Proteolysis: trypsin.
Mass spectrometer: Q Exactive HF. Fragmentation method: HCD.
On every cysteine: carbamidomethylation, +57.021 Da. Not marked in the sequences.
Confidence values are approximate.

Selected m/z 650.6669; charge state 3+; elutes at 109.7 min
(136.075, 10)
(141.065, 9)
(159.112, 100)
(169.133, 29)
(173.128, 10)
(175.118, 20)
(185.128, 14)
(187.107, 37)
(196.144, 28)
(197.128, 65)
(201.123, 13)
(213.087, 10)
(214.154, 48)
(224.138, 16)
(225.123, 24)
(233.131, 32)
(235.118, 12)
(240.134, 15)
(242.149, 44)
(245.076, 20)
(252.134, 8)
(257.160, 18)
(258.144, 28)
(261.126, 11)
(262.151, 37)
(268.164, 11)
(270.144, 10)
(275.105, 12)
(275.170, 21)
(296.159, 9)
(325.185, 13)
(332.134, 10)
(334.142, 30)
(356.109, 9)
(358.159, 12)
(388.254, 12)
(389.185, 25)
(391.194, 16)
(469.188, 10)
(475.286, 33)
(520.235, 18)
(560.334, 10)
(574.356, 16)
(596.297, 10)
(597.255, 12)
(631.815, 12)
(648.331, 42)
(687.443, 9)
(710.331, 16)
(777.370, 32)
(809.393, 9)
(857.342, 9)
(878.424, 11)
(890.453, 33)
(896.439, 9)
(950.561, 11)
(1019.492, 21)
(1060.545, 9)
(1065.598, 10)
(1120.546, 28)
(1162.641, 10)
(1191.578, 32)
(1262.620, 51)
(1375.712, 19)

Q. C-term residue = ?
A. R, that is, arginine.

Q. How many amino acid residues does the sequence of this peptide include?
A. Number of residues: 17.

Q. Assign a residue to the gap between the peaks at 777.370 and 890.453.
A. The spacing comes out at 113.083. That corresponds to leucine or isoleucine (L/I), residue mass 113.084.

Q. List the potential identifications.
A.
* SVM[Oxidation]LQIAATELEKEESR	high, 99%

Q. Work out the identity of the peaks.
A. 159.11 a2, 1262.62 y11, 648.33 y5, 187.11 b2, 262.15 y2, 890.45 y7, 777.37 y6, 233.13 int(M[Oxidation]L-CO), 1191.58 y10, 334.14 b3, 258.14 int(EK), 1120.55 y9, 389.19 y6++, 1019.49 y8, 175.12 y1, 1375.71 y12, 520.24 y4, 391.19 y3, 240.13 int(EK-H2O), 185.13 int(IA), 631.82 y11++, 261.13 int(M[Oxidation]L), 270.14 b3-CH4SO, 596.30 y10++, 1060.55 b10
Likely interfering peptide: QLEDELVSLQK/2 at m/z 651.35, with 242.15 b2, 275.17 y2, 388.25 y3, 475.29 y4, 574.36 y5, 687.44 y6